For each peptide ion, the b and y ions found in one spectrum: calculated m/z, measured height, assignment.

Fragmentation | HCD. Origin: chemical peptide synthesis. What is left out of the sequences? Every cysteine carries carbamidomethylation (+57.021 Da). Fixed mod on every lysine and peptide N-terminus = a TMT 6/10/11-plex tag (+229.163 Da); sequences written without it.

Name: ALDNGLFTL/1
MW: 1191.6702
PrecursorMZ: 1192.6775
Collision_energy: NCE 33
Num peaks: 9
233.150 2 y2+
301.207 44 b1+
414.291 30 b2+
529.318 100 b3+
643.361 32 b4+
700.383 64 b5+
813.467 86 b6+
960.535 55 b7+
1061.583 33 b8+

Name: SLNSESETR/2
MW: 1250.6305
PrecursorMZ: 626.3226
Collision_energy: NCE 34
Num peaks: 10
175.119 42 y1+
276.167 100 y2+
492.241 35 y4+
544.329 12 b3+
760.404 36 b5+
822.359 8 y7+
847.436 11 b6+
935.443 18 y8+
976.478 76 b7+
1077.526 10 b8+

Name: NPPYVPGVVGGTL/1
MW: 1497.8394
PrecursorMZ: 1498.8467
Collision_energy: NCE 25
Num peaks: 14
344.213 14 b1+
441.266 5 b2+
699.404 31 y8+
701.382 16 b4+
798.472 4 y9+
800.450 91 b5+
954.525 2 b7+
1053.593 11 b8+
1058.588 2 y11+
1152.661 16 b9+
1155.641 100 y12+
1209.683 3 b10+
1266.704 2 b11+
1367.752 6 b12+

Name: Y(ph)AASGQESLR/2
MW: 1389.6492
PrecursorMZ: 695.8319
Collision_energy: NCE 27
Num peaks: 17
175.119 100 y1+
288.203 20 y2+
375.235 100 y3+
473.200 29 b1+
504.278 21 y4+
544.237 20 b2+
615.274 29 b3+
632.336 15 y5+
689.358 30 y6+
702.306 19 b4+
759.328 15 b5+
776.390 21 y7+
847.427 10 y8+
887.386 19 b6+
918.464 26 y9+
1016.429 55 b7+
1103.461 12 b8+